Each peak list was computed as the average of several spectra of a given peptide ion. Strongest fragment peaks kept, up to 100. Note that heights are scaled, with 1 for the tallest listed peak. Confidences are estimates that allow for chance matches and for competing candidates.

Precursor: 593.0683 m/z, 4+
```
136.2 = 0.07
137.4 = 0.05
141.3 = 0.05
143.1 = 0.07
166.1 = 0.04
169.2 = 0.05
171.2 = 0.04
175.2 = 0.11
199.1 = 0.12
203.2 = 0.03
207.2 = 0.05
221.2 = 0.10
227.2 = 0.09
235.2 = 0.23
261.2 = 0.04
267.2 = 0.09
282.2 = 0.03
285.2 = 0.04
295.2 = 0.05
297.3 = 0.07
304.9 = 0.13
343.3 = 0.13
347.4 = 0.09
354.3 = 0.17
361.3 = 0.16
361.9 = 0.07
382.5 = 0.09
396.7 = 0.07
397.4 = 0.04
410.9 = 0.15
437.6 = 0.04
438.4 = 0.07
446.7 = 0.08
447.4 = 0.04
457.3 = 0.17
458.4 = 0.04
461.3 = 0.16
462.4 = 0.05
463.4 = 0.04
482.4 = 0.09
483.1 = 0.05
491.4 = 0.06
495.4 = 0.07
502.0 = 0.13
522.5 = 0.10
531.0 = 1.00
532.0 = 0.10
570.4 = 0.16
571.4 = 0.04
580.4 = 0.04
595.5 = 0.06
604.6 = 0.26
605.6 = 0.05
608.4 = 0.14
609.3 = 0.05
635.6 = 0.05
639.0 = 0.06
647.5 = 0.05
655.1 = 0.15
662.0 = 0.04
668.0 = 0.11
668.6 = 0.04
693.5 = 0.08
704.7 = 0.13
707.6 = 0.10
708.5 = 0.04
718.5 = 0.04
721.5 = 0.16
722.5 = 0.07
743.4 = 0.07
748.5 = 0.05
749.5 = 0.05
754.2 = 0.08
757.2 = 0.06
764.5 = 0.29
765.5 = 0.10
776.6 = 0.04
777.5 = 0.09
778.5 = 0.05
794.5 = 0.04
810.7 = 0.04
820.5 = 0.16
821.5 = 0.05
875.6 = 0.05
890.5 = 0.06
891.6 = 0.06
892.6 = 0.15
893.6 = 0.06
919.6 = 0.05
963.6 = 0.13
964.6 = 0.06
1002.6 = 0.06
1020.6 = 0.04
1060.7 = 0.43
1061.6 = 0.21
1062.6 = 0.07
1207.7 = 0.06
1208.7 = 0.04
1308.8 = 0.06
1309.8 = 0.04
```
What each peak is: 143.1 b2, 175.2 y1, 343.3 y3, 354.3 y6(2+), 457.3 y4, 458.4 y4 13C, 531.0 y10(2+), 570.4 y5, 571.4 y5 13C, 604.6 y11(2+), 655.1 y12(2+), 668.0 y18(3+), 704.7 y13(2+), 707.6 y6, 708.5 y6 13C, 754.2 y14(2+), 764.5 y7, 765.5 y7 13C, 810.7 y15(2+), 892.6 y8, 893.6 y8 13C, 963.6 y9, 964.6 y9 13C, 1060.7 y10, 1207.7 y11, 1208.7 y11 13C, 1308.8 y12
Leading candidate: AAPEPHFLVVTFPAQGHINPAR - 99%
PTMs: none
Elemental formula: C110H165N31O28
Cleavages seen: 16 of 21
Residues whose order the peaks leave open: P3-E4, P5-F7, P20-A21

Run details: The specimen is from Zea mays. Fragmented using HCD. Fragments were measured at unit resolution, so match them within 0.5 m/z.